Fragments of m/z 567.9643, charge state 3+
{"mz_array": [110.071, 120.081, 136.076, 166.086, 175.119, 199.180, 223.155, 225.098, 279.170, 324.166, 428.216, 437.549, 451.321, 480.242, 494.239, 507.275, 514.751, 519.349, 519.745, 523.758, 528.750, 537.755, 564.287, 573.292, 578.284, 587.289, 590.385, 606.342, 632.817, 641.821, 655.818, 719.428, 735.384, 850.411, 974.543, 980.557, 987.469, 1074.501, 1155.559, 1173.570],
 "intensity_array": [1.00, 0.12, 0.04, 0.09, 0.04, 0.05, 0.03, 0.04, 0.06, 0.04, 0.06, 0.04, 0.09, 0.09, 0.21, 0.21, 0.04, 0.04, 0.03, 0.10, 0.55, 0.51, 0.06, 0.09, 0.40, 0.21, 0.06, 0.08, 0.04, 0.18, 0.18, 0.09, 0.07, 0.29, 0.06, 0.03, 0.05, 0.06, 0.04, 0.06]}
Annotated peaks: H immonium 110.071, F immonium 120.081, y(1)+ 166.086, internal HS 225.098, y(2)+ 279.170, internal HSV 324.166, y(11)+++ 437.549, b(6)++ 494.239, b(2)+ 507.275, b(7)-H2O++ 528.750, b(7)++ 537.755, b(8)-H2O++ 578.284, b(8)++ 587.289, b(3)+ 606.342, b(9)++ 655.818, b(4)+ 735.384, b(5)+ 850.411, b(6)+ 987.469, b(7)+ 1074.501, b(8)-H2O+ 1155.559, b(8)+ 1173.570
Assignment: [+304.2071]-SDVEDHSVHLLF - very strong, 98%
Calculated monoisotopic mass: 1700.8694 Da | Source protein: Thymidylate kinase (DTYMK, P23919) | Protein positions: 61-72 | Species: Homo sapiens | Measured neutral mass: 1700.871 Da | Termini: one end was not made by the enzyme

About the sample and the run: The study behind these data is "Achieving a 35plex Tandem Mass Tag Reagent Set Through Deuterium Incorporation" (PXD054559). The sample was prepared from Homo sapiens. Sample details: material: cells. Digestion protease: trypsin. Tandem mass spectra were obtained by HCD.